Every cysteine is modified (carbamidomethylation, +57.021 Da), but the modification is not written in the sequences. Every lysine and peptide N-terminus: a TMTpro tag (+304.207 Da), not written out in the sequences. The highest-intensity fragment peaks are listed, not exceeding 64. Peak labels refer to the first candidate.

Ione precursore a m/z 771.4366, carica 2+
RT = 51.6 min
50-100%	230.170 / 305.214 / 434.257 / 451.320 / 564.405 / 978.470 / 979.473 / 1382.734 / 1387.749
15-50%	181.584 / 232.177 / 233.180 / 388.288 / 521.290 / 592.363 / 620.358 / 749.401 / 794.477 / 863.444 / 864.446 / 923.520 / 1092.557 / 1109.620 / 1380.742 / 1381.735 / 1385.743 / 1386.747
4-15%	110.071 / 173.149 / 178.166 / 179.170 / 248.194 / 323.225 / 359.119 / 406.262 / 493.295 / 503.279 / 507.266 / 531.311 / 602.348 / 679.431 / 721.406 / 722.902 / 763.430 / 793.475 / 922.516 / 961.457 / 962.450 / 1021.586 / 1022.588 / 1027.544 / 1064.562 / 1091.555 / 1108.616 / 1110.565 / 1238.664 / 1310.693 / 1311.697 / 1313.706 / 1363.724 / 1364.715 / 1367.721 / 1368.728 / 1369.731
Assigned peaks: 451.320 y1 | 564.405 y2 | 679.431 y3 | 793.475 y4 | 922.516 y5 | 1021.586 y6 | 1108.616 y7 | 434.257 b1 | 521.290 b2 | 620.358 b3 | 749.401 b4 | 863.444 b5 | 978.470 b6 | 1091.555 b7 | 503.279 b2-H2O | 602.348 b3-H2O | 406.262 a1 | 493.295 a2 | 592.363 a3 | 721.406 a4 | 359.119 internal END | 305.214 intact tag
ID: ESVENDIK (99%)
Modified residues: only the fixed ones | Precursor mass error: -0.5 ppm | Matched intensity: 40% | Backbone bonds with an ion: 7 of 7 | From protein: Merozoite surface protein 1 (MSP1, Q8I0U8) | Measured neutral mass: 1540.859 Da

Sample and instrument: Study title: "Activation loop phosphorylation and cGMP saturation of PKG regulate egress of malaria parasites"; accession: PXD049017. Sample origin: Plasmodium falciparum 3D7. Sample details: strain: 3D7; material: schizonts; treatment: compound 2 for 2 h then washout for 15 min; extract: phosphopeptides (SMOAC TiO2 and Fe-NTA), high pH reversed-phase fraction; tmt mix: PKG-GFP control, pkg T695A and pkg T695E lines (rapamycin treated), 3 biological x 2 technical replicates; fraction: 4. enzyme=trypsin. The peptide ions were fragmented by HCD; the mass spectrometer was Orbitrap Eclipse.